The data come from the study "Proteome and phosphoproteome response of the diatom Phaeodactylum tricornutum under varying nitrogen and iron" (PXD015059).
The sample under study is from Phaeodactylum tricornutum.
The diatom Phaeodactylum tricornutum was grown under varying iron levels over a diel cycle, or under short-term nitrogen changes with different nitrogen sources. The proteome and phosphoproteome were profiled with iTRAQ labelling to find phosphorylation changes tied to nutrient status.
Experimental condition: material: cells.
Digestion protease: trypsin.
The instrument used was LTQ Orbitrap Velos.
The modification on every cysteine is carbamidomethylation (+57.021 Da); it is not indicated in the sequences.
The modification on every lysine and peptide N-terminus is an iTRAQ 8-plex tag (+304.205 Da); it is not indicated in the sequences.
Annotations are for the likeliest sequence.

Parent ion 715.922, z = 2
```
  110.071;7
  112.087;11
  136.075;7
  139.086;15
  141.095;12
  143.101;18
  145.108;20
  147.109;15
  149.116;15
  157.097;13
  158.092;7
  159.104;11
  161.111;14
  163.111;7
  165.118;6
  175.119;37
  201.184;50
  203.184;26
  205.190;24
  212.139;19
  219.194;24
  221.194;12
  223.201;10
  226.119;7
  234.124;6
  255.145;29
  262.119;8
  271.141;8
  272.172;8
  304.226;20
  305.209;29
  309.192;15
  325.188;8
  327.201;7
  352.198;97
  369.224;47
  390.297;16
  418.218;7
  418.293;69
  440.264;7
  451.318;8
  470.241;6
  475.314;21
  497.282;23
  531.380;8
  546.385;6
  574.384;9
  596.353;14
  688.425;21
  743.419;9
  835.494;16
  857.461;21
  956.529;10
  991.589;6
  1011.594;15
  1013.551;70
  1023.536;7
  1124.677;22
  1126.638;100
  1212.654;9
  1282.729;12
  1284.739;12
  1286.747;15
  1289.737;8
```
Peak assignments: 112.087 (immonium R-17); 157.097 (int GV); 158.092 (y1-17); 175.119 (y1); 226.119 (int GAP); 234.124 (int NF-28); 255.145 (y2-17); 262.119 (int NF); 271.141 (int GVN); 272.172 (y2); 325.188 (int VGAP); 352.198 (y3-17); 369.224 (y3); 390.297 (a1); 418.293 (b1); 440.264 (y4); 475.314 (b2); 497.282 (y5); 546.385 (a3); 574.384 (b3); 596.353 (y6); 688.425 (b4); 743.419 (y7); 835.494 (b5); 857.461 (y8); 956.529 (y9); 991.589 (b7); 1013.551 (y10)
Rank 1: LGVNFVGAPPR
Conf.: high
Lower-ranked matches: none
Modified residues: only the fixed ones
Elemental formula: C59[13C]7H107N18[15N]O16
Share of listed intensity explained: 50%
Bond coverage: 10 of 10
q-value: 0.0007
Protein: Uncharacterized protein (PTTT1_LOCUS55612, A0A8J9THA9)
Stretches of unproven order: none